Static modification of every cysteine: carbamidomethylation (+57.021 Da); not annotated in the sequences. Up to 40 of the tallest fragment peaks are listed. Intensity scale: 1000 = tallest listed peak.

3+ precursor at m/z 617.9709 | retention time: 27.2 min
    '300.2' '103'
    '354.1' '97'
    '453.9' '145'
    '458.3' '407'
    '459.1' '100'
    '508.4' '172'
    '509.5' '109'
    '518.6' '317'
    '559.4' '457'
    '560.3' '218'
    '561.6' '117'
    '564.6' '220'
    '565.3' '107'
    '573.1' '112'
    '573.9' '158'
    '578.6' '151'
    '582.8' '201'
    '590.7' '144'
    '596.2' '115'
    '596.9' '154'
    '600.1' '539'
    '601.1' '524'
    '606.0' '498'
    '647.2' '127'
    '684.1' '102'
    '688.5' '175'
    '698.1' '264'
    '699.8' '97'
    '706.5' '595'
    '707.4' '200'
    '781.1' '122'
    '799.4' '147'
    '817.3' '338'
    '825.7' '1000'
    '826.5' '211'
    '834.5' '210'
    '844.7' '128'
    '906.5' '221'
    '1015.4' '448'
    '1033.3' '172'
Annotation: 458.3 [y4], 559.4 [y5], 706.5 [y6], 906.5 [y8], 453.9 [y8++], 518.6 [y9++], 834.5 [y15++], 300.2 [b3], 817.3 [b8], 1033.3 [b10], 573.9 [b11++], 698.1 [b13++], 799.4 [b8-H2O], 508.4 [b10-H2O++], 844.7 [b16-H2O++], 560.3 [y5 isotope], 707.4 [y6 isotope]
Sequence: LADESTTVESLM[+15.9949]TPVDK - almost certain
PTMs: oxidation on M12; Elemental formula: C77H130N18O32S; Calculated monoisotopic mass: 1850.8819 Da; Mass error: +4.8 ppm; Share of listed intensity explained: 44%; Cleavages seen: 8 of 16; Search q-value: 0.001; Protein match: Inosine-5'-monophosphate dehydrogenase (Tb05.1P6.110, Q57ZS7); Species: Trypanosoma brucei; Neutral mass: 1850.891 Da

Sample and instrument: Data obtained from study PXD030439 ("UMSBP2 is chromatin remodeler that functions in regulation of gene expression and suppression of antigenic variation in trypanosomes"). In terms of species, the sample is from Trypanosoma brucei. Conditions of this sample: material: cell lysate; treatment: affinity pull-down with TbUMSBP2 bait; extract: high-salt eluate, SDS-PAGE gel band, tryptic digest. The protein sample was treated with trypsin for digestion. Fragmentation was carried out by CID, with LTQ Orbitrap as the instrument. Low-resolution MS/MS; allow 0.5 m/z on fragment masses.